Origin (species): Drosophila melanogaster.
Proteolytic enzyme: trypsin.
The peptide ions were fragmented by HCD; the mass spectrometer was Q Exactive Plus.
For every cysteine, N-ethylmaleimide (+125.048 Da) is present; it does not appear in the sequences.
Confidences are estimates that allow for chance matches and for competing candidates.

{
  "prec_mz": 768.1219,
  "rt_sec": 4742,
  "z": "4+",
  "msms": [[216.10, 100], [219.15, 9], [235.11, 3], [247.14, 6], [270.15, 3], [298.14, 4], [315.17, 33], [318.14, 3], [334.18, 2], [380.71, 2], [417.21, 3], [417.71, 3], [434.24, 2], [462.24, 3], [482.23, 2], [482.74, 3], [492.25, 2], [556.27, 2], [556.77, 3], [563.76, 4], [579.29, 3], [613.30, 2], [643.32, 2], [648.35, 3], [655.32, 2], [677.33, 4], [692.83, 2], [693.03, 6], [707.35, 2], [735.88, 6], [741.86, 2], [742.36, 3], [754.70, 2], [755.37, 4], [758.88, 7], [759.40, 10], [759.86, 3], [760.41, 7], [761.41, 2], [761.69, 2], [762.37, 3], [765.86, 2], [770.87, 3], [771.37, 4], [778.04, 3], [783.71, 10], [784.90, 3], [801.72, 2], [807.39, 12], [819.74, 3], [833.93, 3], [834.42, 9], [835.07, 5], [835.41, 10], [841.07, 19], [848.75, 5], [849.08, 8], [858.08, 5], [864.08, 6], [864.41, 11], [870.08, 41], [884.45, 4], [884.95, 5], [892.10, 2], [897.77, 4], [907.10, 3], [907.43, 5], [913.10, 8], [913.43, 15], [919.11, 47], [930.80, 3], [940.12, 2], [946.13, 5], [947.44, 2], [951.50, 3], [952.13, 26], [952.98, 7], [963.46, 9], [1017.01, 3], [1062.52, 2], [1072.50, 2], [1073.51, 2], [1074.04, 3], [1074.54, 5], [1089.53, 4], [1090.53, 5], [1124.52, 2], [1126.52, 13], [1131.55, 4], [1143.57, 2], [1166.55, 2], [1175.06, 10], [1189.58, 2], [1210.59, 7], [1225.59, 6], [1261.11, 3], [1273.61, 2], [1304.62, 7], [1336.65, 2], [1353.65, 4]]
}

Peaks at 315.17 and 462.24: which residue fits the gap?
The residue mass of phenylalanine (F) is 147.07, which matches the gap of 147.07.

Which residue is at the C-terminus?
K (lysine).

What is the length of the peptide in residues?
Residues: 27.

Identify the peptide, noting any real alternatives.
SQVFSTASDNQHTVTIQVYEGERPM(ox)TK
Confidence in the match: 99%

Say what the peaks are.
m/z 216.10: b2
m/z 219.15: internal VF-CO
m/z 235.11: internal FS
m/z 247.14: internal VF
m/z 298.14: b3-NH3
m/z 315.17: b3
m/z 334.18: internal VFS
m/z 417.71: y7(2+)
m/z 434.24: a4
m/z 462.24: b4
m/z 482.23: y8(2+)
m/z 492.25: y4
m/z 563.76: y9(2+)
m/z 613.30: y10(2+)
m/z 648.35: y5
m/z 677.33: y11(2+)
m/z 754.70: y19(3+)
m/z 783.71: y20(3+)
m/z 807.39: y21(3+)
m/z 833.93: y14(2+)
m/z 834.42: y7
m/z 841.07: y22(3+)
m/z 870.08: y23(3+)
m/z 884.45: y15(2+)
m/z 884.95: y15(2+) iso1
m/z 919.11: y24(3+)
m/z 952.13: y25(3+)
m/z 952.98: y16(2+)
m/z 963.46: y8
m/z 1017.01: y17(2+)
m/z 1062.52: y9-CH4SO
m/z 1074.04: y18(2+)
m/z 1074.54: y18(2+) iso1
m/z 1126.52: y9
m/z 1131.55: y19(2+)
m/z 1166.55: y20-NH3(2+)
m/z 1175.06: y20(2+)
m/z 1210.59: y21(2+)
m/z 1225.59: y10
m/z 1261.11: y22(2+)
m/z 1304.62: y23(2+)
m/z 1353.65: y11